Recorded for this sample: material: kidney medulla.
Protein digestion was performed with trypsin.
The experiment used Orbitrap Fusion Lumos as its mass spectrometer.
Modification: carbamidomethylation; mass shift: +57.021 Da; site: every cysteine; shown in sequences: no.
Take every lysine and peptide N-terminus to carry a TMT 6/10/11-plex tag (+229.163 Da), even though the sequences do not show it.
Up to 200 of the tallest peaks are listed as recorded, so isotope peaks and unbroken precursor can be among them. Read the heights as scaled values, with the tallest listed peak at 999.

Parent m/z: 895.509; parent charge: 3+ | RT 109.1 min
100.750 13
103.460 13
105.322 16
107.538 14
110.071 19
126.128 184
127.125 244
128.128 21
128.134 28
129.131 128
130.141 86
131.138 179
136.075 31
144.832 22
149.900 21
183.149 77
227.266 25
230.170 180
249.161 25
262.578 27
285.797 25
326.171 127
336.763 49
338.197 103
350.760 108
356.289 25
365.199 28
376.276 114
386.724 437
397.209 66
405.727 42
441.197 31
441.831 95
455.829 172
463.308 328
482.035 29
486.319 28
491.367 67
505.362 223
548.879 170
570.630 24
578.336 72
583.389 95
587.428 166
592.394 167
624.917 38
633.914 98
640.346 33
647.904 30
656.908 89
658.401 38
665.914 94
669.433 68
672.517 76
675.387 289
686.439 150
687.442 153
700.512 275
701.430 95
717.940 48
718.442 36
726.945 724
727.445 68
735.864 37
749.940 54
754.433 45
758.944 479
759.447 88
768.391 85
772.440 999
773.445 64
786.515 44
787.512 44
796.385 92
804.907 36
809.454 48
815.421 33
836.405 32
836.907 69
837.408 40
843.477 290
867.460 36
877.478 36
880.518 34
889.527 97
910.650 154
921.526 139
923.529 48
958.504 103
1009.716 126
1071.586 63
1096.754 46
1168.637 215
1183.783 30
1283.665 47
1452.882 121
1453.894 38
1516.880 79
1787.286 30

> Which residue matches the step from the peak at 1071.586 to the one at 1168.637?
Taking the difference yields 97.051, in agreement with proline (P), residue mass 97.053.

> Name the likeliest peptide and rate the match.
  KIPIVSSM(ox)ADPLDAPPDSK (0.99)

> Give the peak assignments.
772.440,y5
758.944,b10^2
386.724,y5^2
463.308,y2
843.477,y6
675.387,y4
700.512,b2
127.125,reporter
505.362,b5^2
1168.637,y9
126.128,reporter
230.170,cleaved tag
131.138,reporter
455.829,b4^2
548.879,b6^2
592.394,b7^2
587.428,b1
910.650,b4
921.526,b13^2
129.131,reporter
326.171,internal DPL
1009.716,b5
1452.882,b10-CH4SO
376.276,y1
350.760,b2^2
958.504,y7
338.197,y4^2
701.430,b9^2
583.389,b7-H2O^2
665.914,b8^2
656.908,b8-H2O^2
759.447,b10^2 13C
130.141,reporter
1516.880,b10
672.517,a2
578.336,y3
397.209,internal ADPL
773.445,y5 13C
1071.586,y8
749.940,b10-H2O^2
1283.665,y10
1096.754,b6
754.433,y5-H2O
1453.894,b10-CH4SO 13C
441.197,internal DPLD
1183.783,b7
128.134,reporter
128.128,reporter

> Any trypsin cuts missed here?
1 found, after K1.

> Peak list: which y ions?
y1, y2, y3, y4, y5, y6, y7, y8, y9 and y10.